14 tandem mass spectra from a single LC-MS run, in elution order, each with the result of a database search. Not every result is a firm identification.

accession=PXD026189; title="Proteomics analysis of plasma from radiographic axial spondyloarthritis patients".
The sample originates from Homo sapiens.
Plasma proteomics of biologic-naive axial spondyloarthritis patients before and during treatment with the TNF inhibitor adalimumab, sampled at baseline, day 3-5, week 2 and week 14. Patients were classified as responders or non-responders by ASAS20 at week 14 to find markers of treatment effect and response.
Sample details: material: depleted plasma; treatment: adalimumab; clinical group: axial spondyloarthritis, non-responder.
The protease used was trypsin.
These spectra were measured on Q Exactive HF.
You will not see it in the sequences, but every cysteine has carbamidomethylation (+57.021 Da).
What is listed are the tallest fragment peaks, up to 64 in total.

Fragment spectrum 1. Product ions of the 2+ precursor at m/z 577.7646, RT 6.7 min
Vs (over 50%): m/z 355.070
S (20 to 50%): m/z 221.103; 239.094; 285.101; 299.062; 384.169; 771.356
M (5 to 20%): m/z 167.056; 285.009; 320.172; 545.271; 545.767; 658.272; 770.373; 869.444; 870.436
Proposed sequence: M(ox)HVLHCQ(deam)GR (prob. 0.75) / none of these (prob. 0.25)
Marked peaks: 771.36 -> y6, 221.10 -> b2-64, 384.17 -> b3, 285.10 -> b2, 658.27 -> y5, 545.77 -> p-64^2+, 320.17 -> b3-64

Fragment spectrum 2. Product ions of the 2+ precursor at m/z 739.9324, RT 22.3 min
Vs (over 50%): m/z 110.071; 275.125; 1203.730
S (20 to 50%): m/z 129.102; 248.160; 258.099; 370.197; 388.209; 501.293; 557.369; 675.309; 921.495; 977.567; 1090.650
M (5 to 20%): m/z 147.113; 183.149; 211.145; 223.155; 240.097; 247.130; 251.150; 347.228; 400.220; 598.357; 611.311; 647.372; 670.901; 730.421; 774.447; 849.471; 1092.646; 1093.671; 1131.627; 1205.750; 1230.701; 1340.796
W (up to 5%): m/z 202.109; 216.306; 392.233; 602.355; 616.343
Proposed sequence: HHIIKYEPIVTK with an M+1 precursor (prob. 0.99)
Marked peaks: 275.13 -> b2, 1203.73 -> y10, 110.07 -> immonium H, 248.16 -> y2, 1090.65 -> y9, 370.20 -> b3-18, 129.10 -> y1-18, 557.37 -> y5, 388.21 -> b3, 501.29 -> b4, 921.50 -> b7, 977.57 -> y8, 251.15 -> int HI, 147.11 -> y1, 347.23 -> y3, 670.90 -> y11^2+, 849.47 -> y7, 1230.70 -> b10, 247.13 -> a2, 183.15 -> int PI-28, 223.16 -> int HI-28, 730.42 -> p-18^2+, 211.15 -> int PI, 1131.63 -> b9, 774.45 -> b6-18, 1340.80 -> y11

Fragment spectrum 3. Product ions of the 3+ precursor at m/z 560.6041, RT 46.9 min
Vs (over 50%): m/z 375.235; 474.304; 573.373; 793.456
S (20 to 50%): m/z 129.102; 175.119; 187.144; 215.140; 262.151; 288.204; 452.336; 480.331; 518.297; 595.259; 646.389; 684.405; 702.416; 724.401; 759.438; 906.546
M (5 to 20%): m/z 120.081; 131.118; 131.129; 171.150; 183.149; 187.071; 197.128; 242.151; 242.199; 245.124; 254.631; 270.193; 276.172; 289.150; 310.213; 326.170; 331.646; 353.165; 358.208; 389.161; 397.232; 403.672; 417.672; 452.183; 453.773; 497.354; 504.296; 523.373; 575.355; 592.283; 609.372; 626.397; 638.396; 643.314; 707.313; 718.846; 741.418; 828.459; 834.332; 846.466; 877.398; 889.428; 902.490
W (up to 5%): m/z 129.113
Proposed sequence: RIPIEDGSGEVVLSR with an iron(III) ion in place of three protons (+52.911 Da) (unlocalised) (prob. 0.90)
Marked peaks: 474.30 -> y4, 573.37 -> y5, 375.24 -> y3, 759.44 -> y7, 684.41 -> y6-18, 480.33 -> b4, 175.12 -> y1, 262.15 -> y2, 452.34 -> a4, 702.42 -> y6, 242.20 -> a2, 270.19 -> b2, 245.12 -> y2-17, 834.33 -> b7, 389.16 -> b6^2+, 828.46 -> y8-18, 452.18 -> b8-18^2+, 417.67 -> b7^2+, 187.07 -> int GE, 846.47 -> y8, 331.65 -> b5^2+, 358.21 -> y3-17, 129.11 -> a1

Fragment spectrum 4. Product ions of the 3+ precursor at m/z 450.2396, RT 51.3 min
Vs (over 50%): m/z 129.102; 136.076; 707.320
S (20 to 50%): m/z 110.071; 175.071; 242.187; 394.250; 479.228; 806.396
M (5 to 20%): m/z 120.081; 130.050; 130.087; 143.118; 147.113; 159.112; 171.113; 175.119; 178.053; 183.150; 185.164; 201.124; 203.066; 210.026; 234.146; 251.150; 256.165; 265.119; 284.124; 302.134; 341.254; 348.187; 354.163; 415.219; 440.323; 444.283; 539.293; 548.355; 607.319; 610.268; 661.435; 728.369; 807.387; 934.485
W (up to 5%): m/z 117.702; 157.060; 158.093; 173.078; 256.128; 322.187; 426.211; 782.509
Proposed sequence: N(deam)SVIKVPMMNSK (prob. 0.98)
Marked peaks: 707.32 -> y6, 129.10 -> y1-18, 175.07 -> a2, 479.23 -> y4, 806.40 -> y7, 242.19 -> int IK, 341.25 -> int VIK, 203.07 -> b2, 147.11 -> y1, 348.19 -> y3, 610.27 -> y5, 284.12 -> b3-18, 354.16 -> y6^2+, 440.32 -> int VIKV, 415.22 -> b4, 130.09 -> y1-17, 934.49 -> y8, 302.13 -> b3, 234.15 -> y2

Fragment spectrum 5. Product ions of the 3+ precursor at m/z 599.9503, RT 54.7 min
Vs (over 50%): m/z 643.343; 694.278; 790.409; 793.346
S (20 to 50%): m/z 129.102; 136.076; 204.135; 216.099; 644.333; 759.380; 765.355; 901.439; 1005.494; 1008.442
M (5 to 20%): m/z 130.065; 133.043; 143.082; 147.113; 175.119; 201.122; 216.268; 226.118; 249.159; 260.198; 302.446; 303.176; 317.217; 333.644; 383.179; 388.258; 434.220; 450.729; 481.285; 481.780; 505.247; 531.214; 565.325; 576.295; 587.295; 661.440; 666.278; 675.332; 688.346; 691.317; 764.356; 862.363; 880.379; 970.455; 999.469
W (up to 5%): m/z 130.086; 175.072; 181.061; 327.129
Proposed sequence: DSGRDYVSQFEGS(-h2o)ALGK (prob. 0.45) / DSGRDYVSQFE(-h2o)GSALGK (prob. 0.45)
Marked peaks (top candidate): 790.41 -> y8, 643.34 -> y7, 694.28 -> b6, 793.35 -> b7, 136.08 -> immonium Y, 129.10 -> y1-18, 901.44 -> y9-17, 1008.44 -> b9, 1005.49 -> y10, 765.36 -> a7, 216.10 -> int SQ, 204.14 -> y2, 147.11 -> y1, 317.22 -> y3, 531.21 -> b5, 880.38 -> b8, 862.36 -> b8-18, 388.26 -> y4, 450.73 -> y9-18^2+, 175.07 -> a2, 327.13 -> int EGS(-h2o)A, 130.09 -> y1-17

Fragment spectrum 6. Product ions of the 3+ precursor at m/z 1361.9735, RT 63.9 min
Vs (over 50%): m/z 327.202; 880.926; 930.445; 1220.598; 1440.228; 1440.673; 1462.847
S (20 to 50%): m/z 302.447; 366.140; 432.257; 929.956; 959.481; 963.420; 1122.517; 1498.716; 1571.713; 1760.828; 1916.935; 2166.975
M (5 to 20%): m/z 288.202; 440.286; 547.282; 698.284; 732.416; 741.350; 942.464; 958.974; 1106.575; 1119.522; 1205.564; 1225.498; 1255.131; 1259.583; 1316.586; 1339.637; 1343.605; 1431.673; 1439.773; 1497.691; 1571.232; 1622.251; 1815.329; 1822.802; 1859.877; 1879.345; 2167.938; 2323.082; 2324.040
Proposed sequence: NLVINCEVFDPQ(deam)EHENIN(deam)GVPPHLGHPFHWGGHER (prob. 0.50) / NLVINCEVFDPQEHEN(deam)IN(deam)GVPPHLGHPFHWGGHER (prob. 0.35) / none of these (prob. 0.15)
Marked peaks (top candidate): 1440.67 -> y25^2+, 880.93 -> y15^2+, 327.20 -> b3, 1760.83 -> y15, 1916.94 -> y17, 1122.52 -> y9, 1571.71 -> y27^2+, 1259.58 -> y10, 2167.94 -> b18, 1822.80 -> y31^2+, 1879.35 -> y32^2+, 1431.67 -> y25-18^2+, 2324.04 -> b20, 1316.59 -> y11, 741.35 -> y6, 440.29 -> b4, 958.97 -> y17^2+, 942.46 -> b8

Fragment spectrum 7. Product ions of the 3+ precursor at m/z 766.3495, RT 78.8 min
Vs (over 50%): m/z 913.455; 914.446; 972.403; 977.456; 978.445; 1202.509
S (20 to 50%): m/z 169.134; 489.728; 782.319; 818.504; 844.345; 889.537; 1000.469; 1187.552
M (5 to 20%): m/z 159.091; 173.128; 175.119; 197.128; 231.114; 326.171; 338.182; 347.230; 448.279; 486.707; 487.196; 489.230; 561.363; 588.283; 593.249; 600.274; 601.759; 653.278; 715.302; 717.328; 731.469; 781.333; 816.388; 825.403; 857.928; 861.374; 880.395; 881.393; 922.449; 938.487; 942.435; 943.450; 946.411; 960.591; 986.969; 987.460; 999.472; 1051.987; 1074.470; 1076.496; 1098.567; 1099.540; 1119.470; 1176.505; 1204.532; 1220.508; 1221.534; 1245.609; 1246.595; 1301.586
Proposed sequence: DSFHLDEQFTVPVEMM(ox)QAR with an M+1 precursor (prob. 0.75) / DSFHLDEQFTVPVEMM(ox)Q(deam)AR (prob. 0.05) / DSFHLDEQFTVPVEM(ox)MQ(deam)AR (prob. 0.05)
Marked peaks (top candidate): 977.46 -> y8, 913.46 -> y8-64, 972.40 -> b8, 1202.51 -> b10-18, 489.73 -> y8^2+ isotope, 844.35 -> b7, 489.23 -> y8^2+, 600.27 -> b5, 715.30 -> b6, 717.33 -> y6-64, 781.33 -> y6, 1119.47 -> b9, 487.20 -> b4, 1220.51 -> b10, 601.76 -> b10-18^2+, 1301.59 -> b11-18, 881.39 -> y7 isotope, 326.17 -> int PVE, 880.40 -> y7, 175.12 -> y1, 486.71 -> b8^2+

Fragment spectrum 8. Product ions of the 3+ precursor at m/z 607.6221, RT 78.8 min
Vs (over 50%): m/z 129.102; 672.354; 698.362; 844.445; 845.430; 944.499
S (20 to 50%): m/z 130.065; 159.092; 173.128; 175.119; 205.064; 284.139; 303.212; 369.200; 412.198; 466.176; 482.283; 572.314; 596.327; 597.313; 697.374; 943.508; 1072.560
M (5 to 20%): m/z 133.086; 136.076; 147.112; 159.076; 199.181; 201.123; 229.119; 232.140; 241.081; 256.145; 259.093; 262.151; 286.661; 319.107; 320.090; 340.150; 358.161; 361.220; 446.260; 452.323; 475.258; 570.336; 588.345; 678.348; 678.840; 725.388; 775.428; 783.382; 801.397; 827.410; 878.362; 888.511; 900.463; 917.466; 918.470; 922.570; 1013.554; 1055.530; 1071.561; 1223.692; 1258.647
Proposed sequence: M(ox)GNFPWQVFTN(deam)IHGR (prob. 0.65) / M(ox)GNFPWQ(deam)VFTNIHGR (prob. 0.30)
Marked peaks (top candidate): 845.43 -> y7, 944.50 -> y8, 698.36 -> y6, 159.09 -> immonium W, 205.06 -> b2, 369.20 -> y3, 482.28 -> y4, 1072.56 -> y9, 412.20 -> int PWQ, 597.31 -> y5, 175.12 -> y1, 466.18 -> b4, 319.11 -> b3, 232.14 -> y2, 678.35 -> y11^2+, 1055.53 -> y9-17, 1258.65 -> y10, 827.41 -> y7-18

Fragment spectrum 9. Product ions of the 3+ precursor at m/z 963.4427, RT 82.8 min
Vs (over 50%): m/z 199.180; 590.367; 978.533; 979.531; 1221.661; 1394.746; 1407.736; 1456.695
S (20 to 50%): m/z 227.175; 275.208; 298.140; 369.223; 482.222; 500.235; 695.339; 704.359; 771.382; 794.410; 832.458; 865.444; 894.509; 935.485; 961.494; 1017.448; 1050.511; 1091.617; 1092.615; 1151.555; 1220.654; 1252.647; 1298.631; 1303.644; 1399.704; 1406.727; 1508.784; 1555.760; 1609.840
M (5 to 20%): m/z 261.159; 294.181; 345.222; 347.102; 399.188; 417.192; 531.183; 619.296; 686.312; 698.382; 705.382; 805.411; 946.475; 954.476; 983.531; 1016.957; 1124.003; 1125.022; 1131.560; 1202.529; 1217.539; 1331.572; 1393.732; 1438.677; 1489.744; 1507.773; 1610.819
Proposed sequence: LLN(deam)NWDVCADMVGTFTDTEDPAKFK (prob. 0.45) / LLNN(deam)WDVCADMVGTFTDTEDPAKFK (prob. 0.45)
Marked peaks (top candidate): 590.37 -> y5, 1456.70 -> y13, 199.18 -> a2, 1151.56 -> y10, 227.18 -> b2, 1298.63 -> y11, 935.49 -> y8, 1555.76 -> y14, 1050.51 -> y9, 347.10 -> int CAD, 294.18 -> y2, 1124.00 -> y20^2+, 1331.57 -> y23^2+, 1016.96 -> y18^2+, 531.18 -> int N(deam)NWD, 1438.68 -> y13-18, 1202.53 -> b10

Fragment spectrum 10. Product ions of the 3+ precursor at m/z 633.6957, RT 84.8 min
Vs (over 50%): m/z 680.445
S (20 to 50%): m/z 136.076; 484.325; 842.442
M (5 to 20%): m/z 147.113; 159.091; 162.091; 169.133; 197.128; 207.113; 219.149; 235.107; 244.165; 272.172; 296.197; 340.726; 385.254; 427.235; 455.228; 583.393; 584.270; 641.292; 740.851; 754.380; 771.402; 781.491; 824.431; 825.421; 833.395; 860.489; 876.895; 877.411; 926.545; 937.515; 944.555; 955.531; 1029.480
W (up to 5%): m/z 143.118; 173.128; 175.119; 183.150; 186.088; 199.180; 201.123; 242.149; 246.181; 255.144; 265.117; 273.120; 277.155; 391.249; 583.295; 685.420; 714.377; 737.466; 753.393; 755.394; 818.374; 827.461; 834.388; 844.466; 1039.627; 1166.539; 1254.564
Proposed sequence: QPFVQ(deam)GLALYTPVVLPR (prob. 0.90)
Marked peaks: 680.45 -> y6, 136.08 -> immonium Y, 484.33 -> y4, 842.44 -> b8, 781.49 -> y7, 583.39 -> y5, 340.73 -> y6^2+, 955.53 -> b9, 944.56 -> y8, 824.43 -> b8-18, 169.13 -> int PV-28, 825.42 -> b8-17, 937.52 -> b9-18, 641.29 -> b6-17, 197.13 -> int PV, 926.55 -> y8-18, 272.17 -> y2, 385.25 -> y3, 754.38 -> b7-17, 771.40 -> b7, 296.20 -> int PVV, 455.23 -> b4-17, 584.27 -> b5-17, 255.14 -> y2-17, 753.39 -> b7-18, 265.12 -> int YT, 242.15 -> int GLA, 391.25 -> y7^2+, 175.12 -> y1, 277.16 -> int LY, 1039.63 -> y9-18

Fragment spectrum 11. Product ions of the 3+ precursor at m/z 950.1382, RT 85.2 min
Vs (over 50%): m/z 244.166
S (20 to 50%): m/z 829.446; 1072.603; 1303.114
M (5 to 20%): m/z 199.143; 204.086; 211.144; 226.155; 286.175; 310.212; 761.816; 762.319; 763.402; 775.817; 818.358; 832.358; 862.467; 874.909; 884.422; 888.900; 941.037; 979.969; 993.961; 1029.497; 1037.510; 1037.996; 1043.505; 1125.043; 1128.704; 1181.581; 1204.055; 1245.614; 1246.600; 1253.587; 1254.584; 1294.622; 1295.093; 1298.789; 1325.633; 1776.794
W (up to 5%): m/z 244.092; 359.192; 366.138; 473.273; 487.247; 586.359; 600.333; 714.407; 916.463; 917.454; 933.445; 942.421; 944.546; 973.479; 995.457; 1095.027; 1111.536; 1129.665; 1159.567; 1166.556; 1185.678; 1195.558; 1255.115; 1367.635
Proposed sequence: VVSMDENFHPLNELIPLVYIQDPK and a potassium ion in place of a proton (+37.956 Da), position not fixed by the fragments (prob. 0.90)
Marked peaks: 244.17 -> y2, 1072.60 -> y9, 1303.11 -> b22^2+, 832.36 -> b14^2+, 888.90 -> b15^2+, 226.16 -> y2-18, 1043.51 -> b18^2+, 775.82 -> b13^2+, 1125.04 -> b19^2+, 993.96 -> b17^2+, 1325.63 -> y22^2+, 1776.79 -> b15, 199.14 -> b2, 1245.61 -> b21^2+, 763.40 -> y6, 862.47 -> y7, 1298.79 -> y11, 211.14 -> int PL, 1181.58 -> b20^2+, 1294.62 -> b22-17^2+, 286.18 -> b3, 310.21 -> int PLV, 244.09 -> int EN, 600.33 -> y5, 487.25 -> y4, 473.27 -> int PLVY, 586.36 -> int PLVYI, 359.19 -> y3, 1185.68 -> y10, 714.41 -> y12^2+

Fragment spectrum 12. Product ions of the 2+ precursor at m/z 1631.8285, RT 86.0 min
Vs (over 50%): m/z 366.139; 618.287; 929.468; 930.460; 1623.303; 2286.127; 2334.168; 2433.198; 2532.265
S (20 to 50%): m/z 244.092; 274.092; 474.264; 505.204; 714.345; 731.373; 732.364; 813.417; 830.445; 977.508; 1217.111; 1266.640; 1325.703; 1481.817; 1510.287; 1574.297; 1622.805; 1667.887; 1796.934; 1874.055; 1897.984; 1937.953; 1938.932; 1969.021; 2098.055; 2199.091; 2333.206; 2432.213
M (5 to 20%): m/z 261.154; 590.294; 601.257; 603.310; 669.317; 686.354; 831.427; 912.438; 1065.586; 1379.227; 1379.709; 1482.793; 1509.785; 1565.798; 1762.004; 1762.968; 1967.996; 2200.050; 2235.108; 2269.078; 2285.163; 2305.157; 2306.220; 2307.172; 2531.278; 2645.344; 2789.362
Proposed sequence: DQFNLIVFSTEATQ(deam)WRPSLVPASAENVNK (prob. 0.98)
Marked peaks: 929.47 -> y9, 2433.20 -> y22, 2334.17 -> b20, 1623.30 -> p-17^2+, 618.29 -> b5, 2532.27 -> y23, 2286.13 -> y21, 1937.95 -> b16, 1622.81 -> p-18^2+, 731.37 -> b6, 1667.89 -> y15, 1574.30 -> y28^2+, 1969.02 -> y18, 1510.29 -> y27^2+, 1897.98 -> y17, 1325.70 -> y13, 2199.09 -> y20, 1266.64 -> y23^2+, 2098.06 -> y19, 813.42 -> b7-17, 830.45 -> b7, 505.20 -> b4, 714.35 -> b6-17, 1796.93 -> y16, 244.09 -> b2, 1217.11 -> y22^2+, 474.26 -> y4, 1481.82 -> y14, 977.51 -> b8, 2645.34 -> y24, 601.26 -> b5-17, 1565.80 -> y28-17^2+, 261.15 -> y2, 603.31 -> y5, 590.29 -> a5, 1379.71 -> y25^2+, 2789.36 -> b25, 2235.11 -> b19, 912.44 -> y9-17, 2269.08 -> y21-17

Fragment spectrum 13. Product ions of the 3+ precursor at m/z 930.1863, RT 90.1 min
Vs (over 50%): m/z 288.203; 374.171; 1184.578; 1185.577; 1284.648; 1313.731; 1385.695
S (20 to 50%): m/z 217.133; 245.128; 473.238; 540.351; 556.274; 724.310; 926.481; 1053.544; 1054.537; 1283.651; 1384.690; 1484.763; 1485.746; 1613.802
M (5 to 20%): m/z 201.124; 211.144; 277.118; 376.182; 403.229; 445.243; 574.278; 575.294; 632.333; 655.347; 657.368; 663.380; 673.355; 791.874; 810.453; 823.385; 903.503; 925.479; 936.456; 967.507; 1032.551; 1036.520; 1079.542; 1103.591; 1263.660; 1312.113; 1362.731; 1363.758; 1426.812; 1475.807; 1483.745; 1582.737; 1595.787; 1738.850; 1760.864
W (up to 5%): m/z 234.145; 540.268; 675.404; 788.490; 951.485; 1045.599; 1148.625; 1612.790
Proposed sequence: LAQKVPTAD(-h2o)LEDVLPLAEDITNILSK (prob. 0.15) / LAQKVPTADLE(-h2o)DVLPLAEDITNILSK (prob. 0.10) / LAQKVPT(-h2o)ADLEDVLPLAEDITNILSK (prob. 0.05) / LAQKVPTADLED(-h2o)VLPLAEDITNILSK (prob. 0.05) / none of these (prob. 0.65)
Marked peaks (top candidate): 1313.73 -> y12, 540.35 -> b5, 1103.59 -> y10, 657.37 -> y12^2+, 1263.66 -> b12, 1475.81 -> b14, 1362.73 -> b13, 445.24 -> b9-17^2+, 1032.55 -> y9, 632.33 -> b12^2+, 1426.81 -> y13, 673.36 -> b13-17^2+, 903.50 -> y8, 675.40 -> y6, 234.15 -> y2, 1148.63 -> b11, 788.49 -> y7

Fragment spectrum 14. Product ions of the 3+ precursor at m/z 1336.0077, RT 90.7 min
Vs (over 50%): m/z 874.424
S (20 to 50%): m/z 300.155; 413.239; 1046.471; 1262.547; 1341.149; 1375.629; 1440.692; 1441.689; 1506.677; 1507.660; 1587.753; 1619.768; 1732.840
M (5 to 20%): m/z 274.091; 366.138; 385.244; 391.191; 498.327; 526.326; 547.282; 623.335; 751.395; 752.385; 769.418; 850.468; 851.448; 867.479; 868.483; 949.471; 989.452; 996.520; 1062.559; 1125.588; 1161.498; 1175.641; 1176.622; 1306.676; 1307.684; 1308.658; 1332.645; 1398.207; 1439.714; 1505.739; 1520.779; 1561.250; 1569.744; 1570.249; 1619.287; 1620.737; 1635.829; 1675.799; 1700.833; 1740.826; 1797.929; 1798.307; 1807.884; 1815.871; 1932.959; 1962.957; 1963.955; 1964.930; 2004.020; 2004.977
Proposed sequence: GIEILNQ(deam)VQESLPELSNHASILIMLTDGDPTEGVTDR (prob. 0.55) / GIEILN(deam)QVQESLPELSNHASILIMLTDGDPTEGVTDR (prob. 0.45)
Marked peaks (top candidate): 874.42 -> y8, 1046.47 -> y10, 1506.68 -> y14, 1262.55 -> y12, 300.16 -> b3, 1619.77 -> y15, 413.24 -> b4, 1341.15 -> y25^2+, 1375.63 -> y13, 1732.84 -> y16, 1161.50 -> y11, 1570.25 -> y29^2+ isotope, 547.28 -> y5, 1307.68 -> b12-18, 1740.83 -> y32^2+, 1932.96 -> y18, 526.33 -> b5, 868.48 -> b8, 1505.74 -> y28^2+, 1561.25 -> y29-17^2+, 850.47 -> b8-18, 391.19 -> y3, 2004.02 -> y19, 1332.65 -> y25-17^2+, 851.45 -> b8-17, 769.42 -> b7, 1125.59 -> b10, 989.45 -> y9, 752.39 -> b7-17, 751.40 -> b7-18, 1619.29 -> y30^2+, 623.34 -> b6-17, 1569.74 -> y29^2+, 1308.66 -> b12-17, 385.24 -> a4, 498.33 -> a5, 996.52 -> b9